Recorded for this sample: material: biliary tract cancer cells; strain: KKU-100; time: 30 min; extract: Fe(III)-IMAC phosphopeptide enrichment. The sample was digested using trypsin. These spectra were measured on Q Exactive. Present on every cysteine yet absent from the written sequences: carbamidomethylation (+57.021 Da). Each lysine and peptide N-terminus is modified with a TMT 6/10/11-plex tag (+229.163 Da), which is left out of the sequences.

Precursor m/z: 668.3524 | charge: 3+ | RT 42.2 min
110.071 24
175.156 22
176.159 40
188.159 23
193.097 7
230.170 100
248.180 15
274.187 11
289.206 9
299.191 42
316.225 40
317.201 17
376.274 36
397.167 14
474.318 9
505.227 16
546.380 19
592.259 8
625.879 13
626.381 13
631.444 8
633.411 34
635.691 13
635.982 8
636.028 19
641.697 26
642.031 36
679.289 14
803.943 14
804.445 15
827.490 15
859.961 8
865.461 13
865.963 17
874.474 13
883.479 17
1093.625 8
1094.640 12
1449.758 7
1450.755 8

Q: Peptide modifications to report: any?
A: Yes, this peptide carries phosphorylation on S1.

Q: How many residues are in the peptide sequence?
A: 15 amino acid residues.

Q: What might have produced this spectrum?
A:
- S(+79.97)PSGDRPAVGHSGLK [98%]

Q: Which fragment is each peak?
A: 110.071 immonium H, 230.170 cleaved tag, 376.274 y1, 397.167 b1, 546.380 y3, 625.879 y10^2+, 626.381 y10^2+ M+1, 633.411 y4, 635.691 p-H3PO4^3+, 636.028 p-H3PO4^3+ M+1, 803.943 y14^2+, 804.445 y14^2+ M+1, 827.490 y6, 1094.640 y9

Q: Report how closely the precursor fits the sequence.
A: Taking 668.3540 as the calculated m/z, the error equals -2.5 ppm.